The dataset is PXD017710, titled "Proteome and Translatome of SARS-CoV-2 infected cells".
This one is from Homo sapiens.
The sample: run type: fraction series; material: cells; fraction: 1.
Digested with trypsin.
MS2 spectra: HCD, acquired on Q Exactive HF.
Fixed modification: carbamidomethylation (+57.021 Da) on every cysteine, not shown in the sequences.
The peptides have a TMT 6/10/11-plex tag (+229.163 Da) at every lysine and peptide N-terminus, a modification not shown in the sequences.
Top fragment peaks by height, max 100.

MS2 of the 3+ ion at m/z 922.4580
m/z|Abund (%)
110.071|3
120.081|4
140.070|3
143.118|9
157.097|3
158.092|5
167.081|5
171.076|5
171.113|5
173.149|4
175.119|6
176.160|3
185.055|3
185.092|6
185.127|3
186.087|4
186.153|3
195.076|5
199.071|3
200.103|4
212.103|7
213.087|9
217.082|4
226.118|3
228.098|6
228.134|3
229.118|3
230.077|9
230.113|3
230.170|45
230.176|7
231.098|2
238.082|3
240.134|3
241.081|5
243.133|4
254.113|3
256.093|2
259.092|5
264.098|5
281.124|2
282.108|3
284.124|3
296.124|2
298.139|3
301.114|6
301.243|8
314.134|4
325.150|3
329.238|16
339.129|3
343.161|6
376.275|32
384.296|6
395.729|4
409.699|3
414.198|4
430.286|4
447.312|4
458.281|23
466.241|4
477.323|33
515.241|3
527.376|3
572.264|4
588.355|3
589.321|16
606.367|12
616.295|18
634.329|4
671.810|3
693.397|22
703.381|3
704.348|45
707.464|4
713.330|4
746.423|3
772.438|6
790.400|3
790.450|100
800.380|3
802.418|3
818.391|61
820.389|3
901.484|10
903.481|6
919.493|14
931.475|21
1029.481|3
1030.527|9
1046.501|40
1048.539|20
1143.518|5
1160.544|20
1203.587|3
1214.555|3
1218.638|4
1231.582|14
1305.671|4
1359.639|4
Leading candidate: VEMDNLDNAQTSGIEEPSETK
ID confidence: very high, 99%
Chemical formula: C109[13C]8H191N27[15N]2O45S
Error: +1.6 ppm
Cleavages seen: 19 of 20
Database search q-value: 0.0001
Taxon: Homo sapiens
Measured neutral mass: 2764.352 Da
Order taken from the database: G13-I14
Fragment matches:
y5	790.450
b5	818.391
b4	704.348
intact tag	230.170
b7	1046.501
y2	477.323
y1	376.275
b2	458.281
y4	693.397
b6	931.475
y7	1048.539
b8	1160.544
b3	589.321
b1	329.238
y6	919.493
b9	1231.582
y3	606.367
y6-H2O	901.484
internal DN	230.077
y7-H2O	1030.527
internal GI-CO	143.118
internal ET-H2O	213.087
a1	301.243
internal QT-H2O	212.103
a6	903.481
y5-H2O	772.438
internal PS	185.092
internal DNL	343.161
internal DNA	301.114
internal EE-H2O	241.081
internal PS-H2O	167.081
internal GI	171.113
b8-NH3	1143.518
internal EE	259.092
internal NA-CO	158.092
b10	1359.639
y9	1218.638
y10	1305.671
internal AQ	200.103
y5 2+	395.729
a2	430.286
internal NA	186.087
internal IE	243.133
internal SE	217.082
internal EPS	314.134
internal LDNA	414.198
b7-NH3	1029.481
a5	790.400
b9-NH3	1214.555
a9	1203.587
internal LD	229.118
b5-H2O	800.380
y3-H2O	588.355
internal QT	230.113
internal PS-CO	157.097
internal SE-H2O	199.071
internal NL	228.134
internal EPS-H2O	296.124
internal ET	231.098